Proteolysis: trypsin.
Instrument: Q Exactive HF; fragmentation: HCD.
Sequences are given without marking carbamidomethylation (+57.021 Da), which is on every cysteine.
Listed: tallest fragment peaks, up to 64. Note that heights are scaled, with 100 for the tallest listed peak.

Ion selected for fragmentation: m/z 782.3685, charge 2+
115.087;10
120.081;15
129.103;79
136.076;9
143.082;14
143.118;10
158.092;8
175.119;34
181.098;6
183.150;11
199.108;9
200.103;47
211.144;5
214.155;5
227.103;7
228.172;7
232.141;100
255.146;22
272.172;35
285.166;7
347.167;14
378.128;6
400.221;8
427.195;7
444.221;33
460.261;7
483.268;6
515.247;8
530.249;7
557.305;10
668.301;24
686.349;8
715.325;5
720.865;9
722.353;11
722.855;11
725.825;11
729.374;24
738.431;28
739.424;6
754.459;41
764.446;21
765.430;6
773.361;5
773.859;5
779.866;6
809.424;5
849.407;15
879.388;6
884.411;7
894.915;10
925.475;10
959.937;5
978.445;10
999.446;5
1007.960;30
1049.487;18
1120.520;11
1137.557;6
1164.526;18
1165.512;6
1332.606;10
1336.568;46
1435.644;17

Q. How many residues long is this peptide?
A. It has 14 residues.

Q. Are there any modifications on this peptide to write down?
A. Affirmative: deamidation on N12.

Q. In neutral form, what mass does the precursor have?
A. 1562.722 Da, from (m/z − 1.00728) × 2.

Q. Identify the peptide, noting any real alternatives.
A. KVGDDAEYELPN(+0.98)GR 0.99

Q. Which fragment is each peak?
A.
ion	m/z
imm. Y	136.076
y1-NH3	158.092
y1	175.119
b2-NH3	211.144
b2	228.172
y2	232.141
y3	347.167
b4	400.221
y4-NH3	427.195
y4	444.221
b5	515.247
y5	557.305
y6	686.349
b7	715.325
parent-H2O++	773.361
parent-NH3++	773.859
y7	849.407
y8	978.445
y9	1049.487
b10	1120.520
y10	1164.526
b12	1332.606
y12	1336.568
y13	1435.644

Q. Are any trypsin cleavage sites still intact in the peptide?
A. 1 skipped, after K1.

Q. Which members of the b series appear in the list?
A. b2, b4, b5, b7, b10 and b12.

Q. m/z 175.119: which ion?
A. The peak at m/z 175.119 belongs to y1, i.e. the last residue (R), charge 1+.